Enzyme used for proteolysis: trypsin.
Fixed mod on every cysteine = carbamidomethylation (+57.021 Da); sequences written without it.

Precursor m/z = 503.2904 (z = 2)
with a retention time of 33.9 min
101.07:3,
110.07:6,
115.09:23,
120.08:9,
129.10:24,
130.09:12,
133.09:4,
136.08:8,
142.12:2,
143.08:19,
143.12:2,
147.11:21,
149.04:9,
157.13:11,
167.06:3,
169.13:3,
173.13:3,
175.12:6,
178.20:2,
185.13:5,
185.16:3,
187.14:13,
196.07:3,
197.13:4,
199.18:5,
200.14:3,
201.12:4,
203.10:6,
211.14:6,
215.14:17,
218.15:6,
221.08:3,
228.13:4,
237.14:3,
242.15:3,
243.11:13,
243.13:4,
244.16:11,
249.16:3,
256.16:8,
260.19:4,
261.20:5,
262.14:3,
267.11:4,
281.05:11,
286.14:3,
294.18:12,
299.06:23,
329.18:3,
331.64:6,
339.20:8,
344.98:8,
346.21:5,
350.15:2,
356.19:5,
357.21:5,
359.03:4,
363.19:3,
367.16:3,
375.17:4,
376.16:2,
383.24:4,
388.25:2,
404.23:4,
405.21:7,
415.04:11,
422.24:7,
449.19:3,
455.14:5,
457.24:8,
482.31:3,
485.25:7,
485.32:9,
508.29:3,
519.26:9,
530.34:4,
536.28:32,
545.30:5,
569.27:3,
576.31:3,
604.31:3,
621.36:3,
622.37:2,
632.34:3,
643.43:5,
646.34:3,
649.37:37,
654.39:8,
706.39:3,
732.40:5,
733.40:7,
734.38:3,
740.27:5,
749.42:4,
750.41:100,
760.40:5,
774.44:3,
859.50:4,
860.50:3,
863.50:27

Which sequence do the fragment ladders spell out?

The 2+ precursor at m/z 503.2904 corresponds to a neutral mass of 1004.566 Da.

y series read C-terminus first; origin at water plus a proton (19.018):
y1 147.11: +128.09 = K
y2 294.18: +147.07 = F
y3 422.24: +128.06 = Q
y4 536.28: +114.04 = N
y5 649.37: +113.09 = L/I
y6 750.41: +101.04 = T
y7 863.50: +113.09 = L/I
Intact peptide (MH+) less the final y ion: 142.07 = a gap consistent with A + A

b-ion ladder, read starting at the N-terminus, from a single proton (1.007):
b2 143.08: +142.07 = a gap consistent with A + A
b3 256.16: +113.08 = L/I
b4 357.21: +101.05 = T

From these steps alone: [142.07]LTLNQFK. L is written for L/I.

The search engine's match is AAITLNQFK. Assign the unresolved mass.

AA accounts for the 142.07 gap (calc. 142.074).
Total: 1004.565 Da calculated, 1004.566 Da from the precursor.

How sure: near certain
Ions assigned:
m/z 147.11: y1 +K
m/z 294.18: y2 +F
m/z 422.24: y3 +Q
m/z 536.28: y4 +N
m/z 649.37: y5 +L
m/z 750.41: y6 +T
m/z 863.50: y7 +I
m/z 143.08: b2 +AA
m/z 256.16: b3 +I
m/z 357.21: b4 +T
m/z 129.10: y1-18
m/z 130.09: y1-17
m/z 405.21: y3-17
m/z 519.26: y4-17
m/z 632.34: y5-17
m/z 732.40: y6-18
m/z 339.20: b4-18
m/z 115.09: a2
m/z 157.13: int AI-28
m/z 185.13: int AI
m/z 187.14: int IT-28
m/z 197.13: int IT-18
m/z 200.14: int LN-28
m/z 215.14: int IT
m/z 228.13: int LN
m/z 243.11: int NQ
m/z 329.18: int TLN
m/z 356.19: int LNQ
m/z 457.24: int TLNQ
m/z 101.07: imm. Q
m/z 120.08: imm. F